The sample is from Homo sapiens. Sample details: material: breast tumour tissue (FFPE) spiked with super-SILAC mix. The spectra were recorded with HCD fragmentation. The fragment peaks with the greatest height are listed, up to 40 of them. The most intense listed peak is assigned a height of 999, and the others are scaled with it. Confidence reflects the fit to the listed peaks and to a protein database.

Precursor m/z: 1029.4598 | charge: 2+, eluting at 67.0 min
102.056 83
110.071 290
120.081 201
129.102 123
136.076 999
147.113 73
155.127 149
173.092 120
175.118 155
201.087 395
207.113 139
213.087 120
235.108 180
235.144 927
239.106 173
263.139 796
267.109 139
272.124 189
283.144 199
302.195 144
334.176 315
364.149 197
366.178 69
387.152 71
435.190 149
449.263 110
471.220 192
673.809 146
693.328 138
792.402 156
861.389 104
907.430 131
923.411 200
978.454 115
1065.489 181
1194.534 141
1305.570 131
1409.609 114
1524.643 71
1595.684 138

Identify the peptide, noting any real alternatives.
VYAEADSQESADHLAHEVS
Confidence: very strong

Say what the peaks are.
{"136.076": "Y immonium", "235.144": "a2", "263.139": "b2", "201.087": "int. AE", "334.176": "b3", "110.071": "H immonium", "364.149": "int. YAE", "471.220": "y4", "272.124": "int. AEA", "1065.489": "y10", "235.108": "int. YA", "792.402": "y7", "1194.534": "y11", "267.109": "int. HE", "207.113": "int. YA-CO", "1595.684": "y15", "1305.570": "y12-NH3", "907.430": "y8", "173.092": "int. AE-CO", "978.454": "y9", "1409.609": "y13", "102.056": "E immonium", "1524.643": "y14", "387.152": "int. AEAD", "366.178": "int. DHL"}

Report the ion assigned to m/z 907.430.
m/z 907.430 represents y8, namely the last 8 residues (DHLAHEVS), charge 1+.